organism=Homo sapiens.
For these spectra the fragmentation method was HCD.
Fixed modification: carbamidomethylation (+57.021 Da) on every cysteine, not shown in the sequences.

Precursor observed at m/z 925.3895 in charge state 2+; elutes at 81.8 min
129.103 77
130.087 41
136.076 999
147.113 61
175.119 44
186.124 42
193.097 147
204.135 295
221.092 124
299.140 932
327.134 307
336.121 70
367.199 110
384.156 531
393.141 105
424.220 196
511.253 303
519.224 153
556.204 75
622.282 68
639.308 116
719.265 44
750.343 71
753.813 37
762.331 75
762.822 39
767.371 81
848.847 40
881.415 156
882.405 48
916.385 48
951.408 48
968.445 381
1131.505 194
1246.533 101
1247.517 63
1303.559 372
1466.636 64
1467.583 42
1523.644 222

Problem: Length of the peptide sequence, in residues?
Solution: Number of residues: 16.

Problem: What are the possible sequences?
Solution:
#1 YYGYGDYSNQQSGYGK (very high)

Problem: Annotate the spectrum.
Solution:
| m/z | ion |
|---|---|
| 147.113 | y(1) |
| 204.135 | y(2) |
| 367.199 | y(3) |
| 424.220 | y(4) |
| 511.253 | y(5) |
| 639.308 | y(6) |
| 767.371 | y(7) |
| 881.415 | y(8) |
| 968.445 | y(9) |
| 1131.505 | y(10) |
| 1246.533 | y(11) |
| 1303.559 | y(12) |
| 1523.644 | y(14) |
| 762.331 | y(14)++ |
| 327.134 | b(2) |
| 384.156 | b(3) |
| 719.265 | b(6) |
| 129.103 | y(1)-H2O |
| 130.087 | y(1)-NH3 |
| 186.124 | y(2)-H2O |
| 622.282 | y(6)-NH3 |
| 750.343 | y(7)-NH3 |
| 753.813 | y(14)-NH3++ |
| 299.140 | a(2) |
| 916.385 | precursor-H2O++ |
| 193.097 | int(YG-CO) |
| 221.092 | int(YG) |
| 336.121 | int(YGD) |
| 393.141 | int(GYGD) |
| 136.076 | Imm-Y |

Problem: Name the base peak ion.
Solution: That peak, m/z 136.076, is Imm-Y: the immonium ion of tyrosine.

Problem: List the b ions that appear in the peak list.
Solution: b2, b3 and b6.

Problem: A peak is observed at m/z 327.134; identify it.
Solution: The ion at m/z 327.134 is b(2), corresponding to the first 2 residues (YY), charge 1+.

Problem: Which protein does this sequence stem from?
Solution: Heterogeneous nuclear ribonucleoprotein D0 (HNRNPD, Q14103), residues 326 to 341.